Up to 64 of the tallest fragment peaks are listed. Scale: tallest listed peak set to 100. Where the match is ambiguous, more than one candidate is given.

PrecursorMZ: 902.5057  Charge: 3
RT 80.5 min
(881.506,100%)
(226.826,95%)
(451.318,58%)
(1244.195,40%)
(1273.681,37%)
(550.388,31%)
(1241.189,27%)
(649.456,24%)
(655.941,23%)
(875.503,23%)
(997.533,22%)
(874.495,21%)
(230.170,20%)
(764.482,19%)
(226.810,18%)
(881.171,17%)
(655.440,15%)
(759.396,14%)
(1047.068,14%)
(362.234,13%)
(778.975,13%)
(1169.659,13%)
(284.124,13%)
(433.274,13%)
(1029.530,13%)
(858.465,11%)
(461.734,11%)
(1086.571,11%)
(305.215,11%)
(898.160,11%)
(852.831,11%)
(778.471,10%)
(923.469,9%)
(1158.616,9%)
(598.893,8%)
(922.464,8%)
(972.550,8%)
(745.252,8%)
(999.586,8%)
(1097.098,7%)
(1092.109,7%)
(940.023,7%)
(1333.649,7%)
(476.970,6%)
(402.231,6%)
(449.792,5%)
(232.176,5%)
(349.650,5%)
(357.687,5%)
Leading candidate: [+304.2071]-GAM[+15.9949]ENVIDMDLK[+304.2071]DVVK[+304.2071] [almost certain, 99%]
Chemical formula: C99[13C]21H204N22[15N]6O36S2
Monoisotopic mass: 2704.4961 Da
Share of listed intensity explained: 35%
Backbone bonds with an ion: 10 of 15
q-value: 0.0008
Protein match: Tail-specific protease (prc, Q6MP94)
Location: 281-296
Organism: Bdellovibrio bacteriovorus
Measured neutral mass: 2704.495 Da
Residues whose order the peaks leave open: M3-V6, I7-D8, M9-D10
Labelled peaks: 451.318 = y1; 550.388 = y2; 649.456 = y3; 764.482 = y4; 598.893 = y5²⁺; 655.440 = y6²⁺; 778.471 = y8²⁺; 362.234 = b1; 433.274 = b2; 922.464 = b6; 759.396 = b5-CH4SO; 858.465 = b6-CH4SO; 1086.571 = b8-CH4SO; 881.171 = parent-CH4SO³⁺; 305.215 = tag ion; 655.941 = y6²⁺ M+1; 778.975 = y8²⁺ M+1; 923.469 = b6 M+1

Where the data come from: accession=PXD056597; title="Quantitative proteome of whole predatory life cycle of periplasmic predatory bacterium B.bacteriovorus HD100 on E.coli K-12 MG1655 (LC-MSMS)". The sample material stems from Bdellovibrio bacteriovorus HD100. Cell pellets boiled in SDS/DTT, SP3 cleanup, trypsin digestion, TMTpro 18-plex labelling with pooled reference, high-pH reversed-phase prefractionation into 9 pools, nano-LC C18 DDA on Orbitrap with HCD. Sample conditions: strain: HD100 and K-12 MG1655; material: cell pellet; genotype: wild type; medium: Ca/HEPES buffer. The protease here was trypsin. For these measurements the instrument was Orbitrap Fusion Lumos.